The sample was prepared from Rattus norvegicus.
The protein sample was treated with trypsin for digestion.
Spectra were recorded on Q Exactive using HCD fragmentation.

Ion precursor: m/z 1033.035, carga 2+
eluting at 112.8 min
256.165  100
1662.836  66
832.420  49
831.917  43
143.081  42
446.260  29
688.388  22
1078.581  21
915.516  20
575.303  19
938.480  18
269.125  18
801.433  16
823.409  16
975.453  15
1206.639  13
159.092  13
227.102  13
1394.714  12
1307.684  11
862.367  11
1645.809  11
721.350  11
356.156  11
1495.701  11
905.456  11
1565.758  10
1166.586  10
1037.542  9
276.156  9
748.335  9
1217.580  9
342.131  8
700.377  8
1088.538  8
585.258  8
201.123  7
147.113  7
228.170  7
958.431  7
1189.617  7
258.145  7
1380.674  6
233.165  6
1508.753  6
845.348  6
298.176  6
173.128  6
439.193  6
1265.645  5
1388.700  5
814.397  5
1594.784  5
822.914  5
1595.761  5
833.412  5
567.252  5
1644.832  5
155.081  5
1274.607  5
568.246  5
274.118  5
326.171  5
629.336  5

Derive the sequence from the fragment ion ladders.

A neutral mass of 2064.055 Da follows from the precursor at m/z 1033.035 with charge 2+.

The y-ion series, read from the C-terminus, with a start of 19.018 (water plus a proton):
y1 147.113: +128.095 = K
y2 276.156: +129.043 = E
y4 446.260: +170.104 = a gap, perhaps A + V, or G + L/I
y5 575.303: +129.043 = E
y6 688.388: +113.085 = L/I
y8 915.516: +227.128 = a gap, perhaps A + R, or L/I + N, or Q + V
y9 1078.581: +163.065 = Y
y10 1206.639: +128.058 = Q
y11 1307.684: +101.045 = T
y12 1394.714: +87.030 = S
y13 1508.753: +114.039 = N
y14 1565.758: +57.005 = G
What is left from the last y ion to MH+: 499.30 = a stretch of undetermined residues

b series, read from the N-terminus, beginning at a proton (1.007):
b? 143.081: +142.074 = perhaps A + A
b? 256.165: +113.084 = L/I

Joining the ladders at b 256.165 and y 1565.758: 244.15 = a stretch of undetermined residues

These singly charged ions give only part of the sequence: {142.074}L{244.15}GNSTQY{227.128}LE{170.104}EK. L stands for leucine or isoleucine, which have the same mass.

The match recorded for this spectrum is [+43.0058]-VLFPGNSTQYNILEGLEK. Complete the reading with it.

The gap of 142.074 is [+43.0058]-V, calculated 142.074.
The gap of 244.15 is FP, calculated 244.121.
The gap of 227.128 is NI, calculated 227.127.
The gap of 170.104 is GL, calculated 170.106.
The whole peptide comes to 2064.053 Da, against 2064.055 measured.

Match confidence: 0.85
Fragment matches: y1 at 147.113, y2 at 276.156, y4 at 446.260, y5 at 575.303, y6 at 688.388, y8 at 915.516, y9 at 1078.581, y10 at 1206.639, y11 at 1307.684, y12 at 1394.714, y13 at 1508.753, y14 at 1565.758, y15 at 1662.836, y15++ at 831.917, y16++ at 905.456, b1 at 143.081, b2 at 256.165, y2-H2O at 258.145, y10-NH3 at 1189.617, y15-H2O at 1644.832, y15-NH3 at 1645.809, y15-H2O++ at 822.914, y15-NH3++ at 823.409, a2 at 228.170, int(PG) at 155.081, int(PGN) at 269.125, int(PGNS) at 356.156, int(PGNSTQ) at 585.258, y15++ M+1 at 832.420